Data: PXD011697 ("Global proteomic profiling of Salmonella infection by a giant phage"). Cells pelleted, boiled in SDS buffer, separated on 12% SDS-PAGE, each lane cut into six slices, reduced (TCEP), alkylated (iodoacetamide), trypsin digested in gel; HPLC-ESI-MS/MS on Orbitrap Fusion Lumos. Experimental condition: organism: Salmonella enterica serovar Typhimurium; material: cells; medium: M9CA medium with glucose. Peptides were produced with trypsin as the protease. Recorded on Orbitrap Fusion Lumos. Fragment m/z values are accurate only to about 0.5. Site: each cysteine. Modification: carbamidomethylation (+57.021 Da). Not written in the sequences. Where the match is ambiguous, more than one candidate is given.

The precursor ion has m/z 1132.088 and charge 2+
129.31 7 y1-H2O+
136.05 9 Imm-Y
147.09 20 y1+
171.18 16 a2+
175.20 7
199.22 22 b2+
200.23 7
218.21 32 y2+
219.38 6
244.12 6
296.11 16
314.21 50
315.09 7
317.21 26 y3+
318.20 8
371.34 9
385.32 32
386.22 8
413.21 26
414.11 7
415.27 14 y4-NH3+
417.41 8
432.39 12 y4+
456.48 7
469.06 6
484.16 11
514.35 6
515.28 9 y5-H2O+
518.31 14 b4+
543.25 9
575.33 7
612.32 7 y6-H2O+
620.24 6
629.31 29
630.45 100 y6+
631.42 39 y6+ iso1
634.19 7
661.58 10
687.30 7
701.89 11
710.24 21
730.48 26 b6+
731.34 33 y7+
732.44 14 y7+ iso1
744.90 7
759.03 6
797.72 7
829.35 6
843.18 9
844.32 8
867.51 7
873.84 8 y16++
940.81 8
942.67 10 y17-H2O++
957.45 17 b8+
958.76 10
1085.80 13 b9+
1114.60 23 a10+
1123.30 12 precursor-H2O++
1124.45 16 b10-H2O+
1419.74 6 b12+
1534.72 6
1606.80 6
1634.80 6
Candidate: VVYRPDINQGNYLTPTDVAK
Confidence in the match: 99%
PTMs: none; Matched intensity: 55%; Cleavages seen: 12 of 19; Neutral mass: 2262.161 Da; Residues whose order the peaks leave open: Y3-R4, P5-D6, I7-N8, G10-Y12, P15-T16